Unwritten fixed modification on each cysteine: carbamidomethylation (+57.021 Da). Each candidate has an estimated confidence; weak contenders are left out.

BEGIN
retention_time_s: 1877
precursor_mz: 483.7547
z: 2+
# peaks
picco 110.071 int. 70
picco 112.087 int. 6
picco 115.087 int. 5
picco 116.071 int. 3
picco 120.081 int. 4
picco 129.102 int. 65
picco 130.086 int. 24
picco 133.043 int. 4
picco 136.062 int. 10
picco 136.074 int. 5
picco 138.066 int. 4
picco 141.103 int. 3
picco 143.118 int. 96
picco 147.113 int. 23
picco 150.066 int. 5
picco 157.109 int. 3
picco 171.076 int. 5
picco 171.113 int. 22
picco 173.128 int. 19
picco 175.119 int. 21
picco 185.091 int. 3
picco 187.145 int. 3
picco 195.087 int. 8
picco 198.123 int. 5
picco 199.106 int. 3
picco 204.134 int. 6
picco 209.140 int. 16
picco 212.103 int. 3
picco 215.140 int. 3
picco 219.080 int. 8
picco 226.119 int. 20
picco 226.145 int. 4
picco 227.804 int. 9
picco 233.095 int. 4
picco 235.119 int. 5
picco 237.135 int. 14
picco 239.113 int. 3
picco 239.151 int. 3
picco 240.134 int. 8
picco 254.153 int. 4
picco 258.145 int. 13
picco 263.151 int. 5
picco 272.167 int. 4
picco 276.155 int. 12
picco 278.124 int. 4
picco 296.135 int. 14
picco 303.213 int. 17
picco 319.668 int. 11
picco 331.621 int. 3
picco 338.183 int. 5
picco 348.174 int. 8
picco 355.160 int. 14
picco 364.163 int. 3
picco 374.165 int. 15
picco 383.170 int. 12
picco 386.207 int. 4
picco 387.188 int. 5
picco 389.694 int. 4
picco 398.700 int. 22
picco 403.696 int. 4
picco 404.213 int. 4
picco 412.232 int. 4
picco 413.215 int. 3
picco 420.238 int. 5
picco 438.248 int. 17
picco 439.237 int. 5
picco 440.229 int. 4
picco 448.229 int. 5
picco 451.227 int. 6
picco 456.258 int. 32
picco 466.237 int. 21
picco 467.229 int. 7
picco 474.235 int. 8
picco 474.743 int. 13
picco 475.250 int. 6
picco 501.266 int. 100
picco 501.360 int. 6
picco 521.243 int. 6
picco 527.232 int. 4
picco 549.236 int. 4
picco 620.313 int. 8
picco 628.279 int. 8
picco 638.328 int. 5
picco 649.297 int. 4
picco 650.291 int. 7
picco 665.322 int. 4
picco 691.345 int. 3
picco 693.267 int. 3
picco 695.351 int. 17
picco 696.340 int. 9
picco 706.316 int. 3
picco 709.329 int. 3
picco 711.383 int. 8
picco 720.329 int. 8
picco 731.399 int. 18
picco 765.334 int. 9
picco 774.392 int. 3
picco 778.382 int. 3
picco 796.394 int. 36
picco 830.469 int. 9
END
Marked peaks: 110.071 Imm-H; 129.102 y1-H2O+; 130.086 y1-NH3+; 143.118 a2+; 147.113 y1+; 171.113 b2+; 187.145 internal LT-CO; 195.087 internal GH; 198.123 internal PQ-CO; 215.140 internal LT; 226.119 internal PQ; 235.119 internal HP; 254.153 b3-H2O+; 258.145 y2-H2O+; 276.155 y2+; 278.124 internal TGH-H2O; 296.135 internal TGH; 319.668 y5++; 348.174 y6++; 355.160 internal PQE; 386.207 y3-H2O+; 387.188 y3-NH3+; 389.694 y7-H2O++; 398.700 y7++; 404.213 y3+; 438.248 a5+; 448.229 b5-H2O+; 466.237 b5+; 474.743 p-H2O++; 501.266 y4+; 620.313 y5-H2O+; 638.328 y5+; 691.345 b7+; 695.351 y6+; 778.382 y7-H2O+; 796.394 y7+
ID: GLTGHPQEK [0.99]
Modifications: none
Elemental formula: C41H67N13O14
Monoisotopic mass: 965.4930 Da
Precursor error: +1.9 ppm
Share of listed intensity explained: 61%
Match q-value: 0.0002
Species: Mus musculus
Observed mass: 965.495 Da
Residues whose order the peaks leave open: G1-L2

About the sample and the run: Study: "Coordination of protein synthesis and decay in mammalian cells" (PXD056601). Source organism: Mus musculus. Digested with trypsin. Fragmentation by HCD; spectra measured on Orbitrap Exploris 480.